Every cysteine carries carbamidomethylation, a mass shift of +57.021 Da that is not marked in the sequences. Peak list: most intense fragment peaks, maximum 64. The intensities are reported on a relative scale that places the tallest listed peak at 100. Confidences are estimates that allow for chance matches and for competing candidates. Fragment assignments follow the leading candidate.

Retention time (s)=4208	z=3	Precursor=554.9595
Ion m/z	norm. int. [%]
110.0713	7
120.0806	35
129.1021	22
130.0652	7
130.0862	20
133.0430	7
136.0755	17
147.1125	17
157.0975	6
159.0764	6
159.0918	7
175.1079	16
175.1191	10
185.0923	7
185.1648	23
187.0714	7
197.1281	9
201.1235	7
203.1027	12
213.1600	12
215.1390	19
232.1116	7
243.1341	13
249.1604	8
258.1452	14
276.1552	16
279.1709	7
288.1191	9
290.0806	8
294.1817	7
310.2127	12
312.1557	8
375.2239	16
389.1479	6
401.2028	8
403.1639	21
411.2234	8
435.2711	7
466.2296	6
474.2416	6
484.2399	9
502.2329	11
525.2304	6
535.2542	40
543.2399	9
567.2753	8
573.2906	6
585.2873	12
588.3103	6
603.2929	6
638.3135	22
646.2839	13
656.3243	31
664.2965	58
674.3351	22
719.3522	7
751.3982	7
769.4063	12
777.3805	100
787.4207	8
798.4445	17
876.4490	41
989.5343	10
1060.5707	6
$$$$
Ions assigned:
147.1125	y1
276.1552	y2
375.2239	y3
535.2542	y4
664.2965	y5
777.3805	y6
876.4490	y7
989.5343	y8
1060.5707	y9
203.1027	b2
603.2929	b6
674.3351	b7
787.4207	b8
129.1021	y1-H2O
130.0862	y1-NH3
258.1452	y2-H2O
646.2839	y5-H2O
185.0923	b2-H2O
484.2399	b5-H2O
585.2873	b6-H2O
656.3243	b7-H2O
769.4063	b8-H2O
175.1079	a2
159.0764	TG internal
185.1648	LV-CO internal
187.0714	GE internal
197.1281	LT-H2O internal
213.1600	LV internal
215.1390	LT internal
243.1341	EL internal
288.1191	TGE internal
290.0806	EC internal
389.1479	ECV internal
401.2028	TGEL internal
403.1639	LEC internal
502.2329	VLEC internal
133.0430	C(cam) immonium
Sequence: TTGELTALVLECVEK [99%]
Mods: only the fixed ones; Explained intensity: 72%; Backbone bonds with an ion: 10 of 14; Order not shown by the fragments: G3-T6

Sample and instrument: The proteins underwent trypsin digestion. MS instrument: Orbitrap Exploris 480 | fragmentation: HCD.